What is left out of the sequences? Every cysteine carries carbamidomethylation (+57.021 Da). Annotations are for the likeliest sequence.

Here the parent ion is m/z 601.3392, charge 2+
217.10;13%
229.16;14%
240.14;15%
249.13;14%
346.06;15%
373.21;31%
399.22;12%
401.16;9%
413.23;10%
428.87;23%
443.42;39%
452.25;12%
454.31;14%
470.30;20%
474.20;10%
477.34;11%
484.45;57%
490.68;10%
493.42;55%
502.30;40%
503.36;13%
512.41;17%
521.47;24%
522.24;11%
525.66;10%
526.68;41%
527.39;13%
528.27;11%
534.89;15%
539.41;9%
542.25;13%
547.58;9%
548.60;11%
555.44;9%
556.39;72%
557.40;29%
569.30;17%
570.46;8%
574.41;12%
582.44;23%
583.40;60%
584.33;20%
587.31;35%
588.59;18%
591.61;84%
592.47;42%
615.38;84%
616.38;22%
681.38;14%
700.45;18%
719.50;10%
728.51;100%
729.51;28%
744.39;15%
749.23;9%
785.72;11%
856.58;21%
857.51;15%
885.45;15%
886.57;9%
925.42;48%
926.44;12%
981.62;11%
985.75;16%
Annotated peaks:
y3 373.21
y4 502.30
y5 615.38
y6 728.51
y7 856.58
y7++ 428.87
y8 985.75
y8++ 493.42
b2 217.10
b3 346.06
b4 474.20
b5 587.31
b6 700.45
b5-H2O 569.30
y4 isotope 503.36
b5-H2O isotope 570.46
y5 isotope 616.38
y6 isotope 729.51
y7 isotope 857.51
Shortlist: {"SEEKLIEVVR": 0.99}
Mods: none
Chemical formula: C52H92N14O18
Calculated mass: 1200.6714 Da
Mass error: -6.3 ppm
Explained intensity: 37%
Backbone bonds with an ion: 6 of 9
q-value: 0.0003
Protein match: S-adenosylmethionine synthase (metK, P54419)
Measured neutral mass: 1200.664 Da
Cleavage: one end was not made by the enzyme
Residues whose order the peaks leave open: S1-E2, V8-R10

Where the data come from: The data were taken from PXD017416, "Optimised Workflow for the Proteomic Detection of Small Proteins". The sample comes from Bacillus subtilis subsp. subtilis str. 168. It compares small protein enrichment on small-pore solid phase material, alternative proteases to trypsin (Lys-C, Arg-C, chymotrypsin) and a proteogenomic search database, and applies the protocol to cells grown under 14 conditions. The sample: strain: 168 trp+; material: cells (intracellular proteins); extract: Arg-C digest; method: LTQ Orbitrap Elite, CID. The enzyme used for digestion was trypsin. Precursor fragmentation: CID. Fragment m/z values are accurate only to about 0.5.